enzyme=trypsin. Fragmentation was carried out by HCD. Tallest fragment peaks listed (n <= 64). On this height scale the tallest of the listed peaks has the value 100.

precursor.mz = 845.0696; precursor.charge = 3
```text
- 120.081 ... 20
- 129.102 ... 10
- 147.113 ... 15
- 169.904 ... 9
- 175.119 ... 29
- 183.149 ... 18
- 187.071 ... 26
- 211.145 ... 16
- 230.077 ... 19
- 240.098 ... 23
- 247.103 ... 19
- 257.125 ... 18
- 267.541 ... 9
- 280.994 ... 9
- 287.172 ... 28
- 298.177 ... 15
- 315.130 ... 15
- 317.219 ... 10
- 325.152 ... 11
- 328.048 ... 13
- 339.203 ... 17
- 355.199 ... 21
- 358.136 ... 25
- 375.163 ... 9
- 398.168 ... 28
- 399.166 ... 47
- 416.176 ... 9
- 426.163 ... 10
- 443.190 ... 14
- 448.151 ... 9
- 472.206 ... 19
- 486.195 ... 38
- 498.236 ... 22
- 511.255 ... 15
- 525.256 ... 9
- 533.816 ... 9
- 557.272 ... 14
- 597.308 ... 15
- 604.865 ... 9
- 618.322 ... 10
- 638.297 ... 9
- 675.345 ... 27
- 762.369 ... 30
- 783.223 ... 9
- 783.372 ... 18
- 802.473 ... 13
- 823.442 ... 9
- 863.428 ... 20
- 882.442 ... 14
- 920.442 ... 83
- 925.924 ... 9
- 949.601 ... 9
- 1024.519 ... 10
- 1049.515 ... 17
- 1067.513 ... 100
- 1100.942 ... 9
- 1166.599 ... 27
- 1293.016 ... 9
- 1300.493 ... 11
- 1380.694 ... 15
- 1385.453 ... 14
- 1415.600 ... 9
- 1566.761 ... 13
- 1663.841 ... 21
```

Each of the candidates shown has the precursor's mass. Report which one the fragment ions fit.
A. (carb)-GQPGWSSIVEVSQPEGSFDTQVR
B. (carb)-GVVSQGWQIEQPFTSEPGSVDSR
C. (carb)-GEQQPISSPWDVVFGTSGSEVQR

(C)
A count of matched b and y ions gives 2 for A, 1 for B and 14 for C.

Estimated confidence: high
Annotated peaks: 120.081 (Imm-F) | 175.119 (y1) | 183.149 (int. PI-CO) | 211.145 (int. PI) | 230.077 (b2) | 257.125 (int. QQ) | 298.177 (int. PIS) | 339.203 (int. QPI) | 358.136 (b3) | 399.166 (int. PWD) | 486.195 (b4) | 498.236 (int. PWDV) | 525.256 (y10-H2O^2) | 597.308 (int. PWDVV) | 618.322 (y5) | 675.345 (y6) | 762.369 (y7) | 783.372 (b7) | 863.428 (y8) | 920.442 (y9) | 1024.519 (y19^2) | 1049.515 (y10-H2O) | 1067.513 (y10) | 1380.694 (y13) | 1566.761 (y14)